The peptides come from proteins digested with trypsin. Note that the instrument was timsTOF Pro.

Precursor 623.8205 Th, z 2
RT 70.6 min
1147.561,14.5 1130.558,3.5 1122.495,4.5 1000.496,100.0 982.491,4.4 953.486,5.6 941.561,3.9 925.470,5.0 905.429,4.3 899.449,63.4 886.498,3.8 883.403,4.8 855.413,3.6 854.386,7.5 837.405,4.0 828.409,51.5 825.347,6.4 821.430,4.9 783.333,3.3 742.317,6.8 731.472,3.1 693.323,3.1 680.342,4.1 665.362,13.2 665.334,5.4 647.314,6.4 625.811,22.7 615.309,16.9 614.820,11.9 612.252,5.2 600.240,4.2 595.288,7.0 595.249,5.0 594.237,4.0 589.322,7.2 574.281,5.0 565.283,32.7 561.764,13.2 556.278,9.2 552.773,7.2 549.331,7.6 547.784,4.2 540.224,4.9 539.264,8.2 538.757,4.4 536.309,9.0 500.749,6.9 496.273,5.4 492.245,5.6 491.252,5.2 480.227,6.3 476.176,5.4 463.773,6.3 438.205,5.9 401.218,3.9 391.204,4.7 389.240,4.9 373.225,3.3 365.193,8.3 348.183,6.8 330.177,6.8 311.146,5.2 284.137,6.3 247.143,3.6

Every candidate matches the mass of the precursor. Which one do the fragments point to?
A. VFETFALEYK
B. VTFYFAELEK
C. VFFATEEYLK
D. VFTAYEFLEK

Answer: D (VFTAYEFLEK).

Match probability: 0.99
Assigned peaks: {"247.14": "b2", "330.18": "b3-H2O", "389.24": "y3", "401.22": "b4-H2O", "492.25": "y8-NH3^2", "500.75": "y8^2", "536.31": "y4", "565.28": "y9-H2O^2", "574.28": "y9^2", "614.82": "p-H2O^2", "615.31": "p-NH3^2", "665.36": "y5", "693.32": "b6-H2O", "828.41": "y6", "899.45": "y7", "953.49": "b8-H2O", "982.49": "y8-H2O", "1000.50": "y8", "1130.56": "y9-NH3", "1147.56": "y9"}